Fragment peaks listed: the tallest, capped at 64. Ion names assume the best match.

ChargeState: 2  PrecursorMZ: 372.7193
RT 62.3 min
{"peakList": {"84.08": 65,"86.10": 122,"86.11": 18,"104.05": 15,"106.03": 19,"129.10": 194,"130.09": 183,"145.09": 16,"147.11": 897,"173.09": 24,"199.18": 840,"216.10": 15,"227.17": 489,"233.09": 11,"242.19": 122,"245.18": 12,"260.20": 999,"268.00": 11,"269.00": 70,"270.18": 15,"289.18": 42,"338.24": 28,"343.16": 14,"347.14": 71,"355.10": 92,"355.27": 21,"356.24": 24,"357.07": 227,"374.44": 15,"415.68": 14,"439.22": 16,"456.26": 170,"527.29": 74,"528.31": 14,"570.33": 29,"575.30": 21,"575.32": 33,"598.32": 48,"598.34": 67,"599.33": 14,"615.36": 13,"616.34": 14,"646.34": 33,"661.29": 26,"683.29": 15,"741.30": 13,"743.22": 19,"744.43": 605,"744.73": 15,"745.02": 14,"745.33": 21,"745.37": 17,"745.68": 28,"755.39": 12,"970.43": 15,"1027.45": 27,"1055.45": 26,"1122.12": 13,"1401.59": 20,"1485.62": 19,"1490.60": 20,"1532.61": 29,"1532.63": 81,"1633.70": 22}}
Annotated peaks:
y1 +K: 147.11
y3 +AA: 289.18
b4: 456.26
b5 +A: 527.29
b6 +A: 598.34
y1-H2O: 129.10
y1-NH3: 130.09
y6-H2O: 570.33
b4-NH3: 439.22
parent: 744.43
Proposed peptides:
  RALDAAK (prob. 0.55)
Precursor neutral mass: 743.424 Da

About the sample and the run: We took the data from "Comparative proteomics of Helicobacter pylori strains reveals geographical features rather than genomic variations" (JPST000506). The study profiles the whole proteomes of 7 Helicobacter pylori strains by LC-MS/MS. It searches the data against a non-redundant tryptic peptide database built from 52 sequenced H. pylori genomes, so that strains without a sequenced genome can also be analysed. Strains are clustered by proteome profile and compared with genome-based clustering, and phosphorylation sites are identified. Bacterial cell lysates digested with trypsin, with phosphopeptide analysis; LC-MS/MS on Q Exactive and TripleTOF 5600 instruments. Experimental condition: organism: Helicobacter pylori. Enzymatic digestion was performed using trypsin.